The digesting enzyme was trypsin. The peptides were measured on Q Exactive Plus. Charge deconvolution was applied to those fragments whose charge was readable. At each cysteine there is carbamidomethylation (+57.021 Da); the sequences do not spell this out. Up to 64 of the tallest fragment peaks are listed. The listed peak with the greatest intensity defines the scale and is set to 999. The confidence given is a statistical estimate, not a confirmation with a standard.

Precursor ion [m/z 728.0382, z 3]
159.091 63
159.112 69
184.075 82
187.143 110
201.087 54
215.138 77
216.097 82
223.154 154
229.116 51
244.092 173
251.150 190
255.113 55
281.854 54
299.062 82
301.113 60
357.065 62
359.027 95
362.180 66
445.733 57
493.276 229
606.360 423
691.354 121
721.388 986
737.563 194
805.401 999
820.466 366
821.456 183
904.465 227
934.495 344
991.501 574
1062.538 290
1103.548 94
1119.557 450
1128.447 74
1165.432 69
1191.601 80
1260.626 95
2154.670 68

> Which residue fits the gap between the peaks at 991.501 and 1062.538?
Difference 71.037, in line with alanine (A) (residue mass 71.037).

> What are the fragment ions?
y7 at 805.401, b6 at 721.388, y9 at 991.501, y11 at 1119.557, b5 at 606.360, b8 at 934.495, y10 at 1062.538, b4 at 493.276, y8 at 904.465, b2 at 251.150, internal NE at 244.092, a2 at 223.154, y6 at 691.354, internal TI-CO at 187.143, b12-H2O at 1260.626, internal GAS at 216.097, b11 at 1191.601, internal TI at 215.138, b3-H2O at 362.180, internal NEG at 301.113, internal ID at 229.116

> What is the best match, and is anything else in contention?
HIELIDVNEGASVNSNETIK [high]

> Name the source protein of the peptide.
Putative auto-transporter adhesin, head GIN domain (SAMN05444388_101928, A0A1M5HMU5), residues 90 to 109.